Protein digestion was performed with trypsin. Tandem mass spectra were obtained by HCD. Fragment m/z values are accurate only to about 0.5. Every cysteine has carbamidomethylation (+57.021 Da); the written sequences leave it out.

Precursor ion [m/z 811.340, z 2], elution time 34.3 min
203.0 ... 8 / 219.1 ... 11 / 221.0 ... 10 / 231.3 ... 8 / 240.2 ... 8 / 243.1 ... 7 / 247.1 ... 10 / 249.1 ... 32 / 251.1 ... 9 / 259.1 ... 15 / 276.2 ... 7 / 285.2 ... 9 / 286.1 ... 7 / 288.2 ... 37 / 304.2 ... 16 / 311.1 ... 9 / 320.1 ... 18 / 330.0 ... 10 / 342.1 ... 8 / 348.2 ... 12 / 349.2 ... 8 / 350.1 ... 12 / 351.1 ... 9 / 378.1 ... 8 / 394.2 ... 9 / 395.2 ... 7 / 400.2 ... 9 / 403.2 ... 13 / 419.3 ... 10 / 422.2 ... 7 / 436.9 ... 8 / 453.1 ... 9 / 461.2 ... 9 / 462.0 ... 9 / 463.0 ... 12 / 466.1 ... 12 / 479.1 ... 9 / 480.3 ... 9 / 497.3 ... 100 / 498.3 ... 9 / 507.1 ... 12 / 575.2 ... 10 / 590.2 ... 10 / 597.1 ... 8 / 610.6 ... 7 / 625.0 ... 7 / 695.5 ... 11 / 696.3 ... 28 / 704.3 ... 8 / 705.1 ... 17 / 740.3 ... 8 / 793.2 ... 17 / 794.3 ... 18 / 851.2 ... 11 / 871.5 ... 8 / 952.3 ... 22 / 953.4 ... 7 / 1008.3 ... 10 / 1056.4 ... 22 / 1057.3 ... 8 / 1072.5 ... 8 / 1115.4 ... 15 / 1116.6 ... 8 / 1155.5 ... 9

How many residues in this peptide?
It has 13 residues.

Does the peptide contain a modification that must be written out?
Yes - oxidation on M1.

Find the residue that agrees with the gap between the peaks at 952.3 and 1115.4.
A gap of 163.1 fits tyrosine (Y), residue mass 163.1.

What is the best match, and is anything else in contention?
* M[Oxidation]TEEYTFEGDDLR (0.99)

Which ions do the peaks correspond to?
- 288.2: y2+
- 403.2: y3+
- 575.2: y5+
- 704.3: y6+
- 851.2: y7+
- 952.3: y8+
- 1115.4: y9+
- 249.1: b2+
- 378.1: b3+
- 507.1: b4+
- 221.0: a2+
- 350.1: a3+
- 479.1: a4+
- 953.4: y8+ iso1

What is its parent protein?
Aldo-keto reductase YhdN (yhdN, P80874), residues 215 to 227.

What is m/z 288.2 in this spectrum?
m/z 288.2 corresponds to y2+, i.e. the last 2 residues (LR), charge 1+.

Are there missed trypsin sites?
None.

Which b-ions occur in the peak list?
b2, b3 and b4.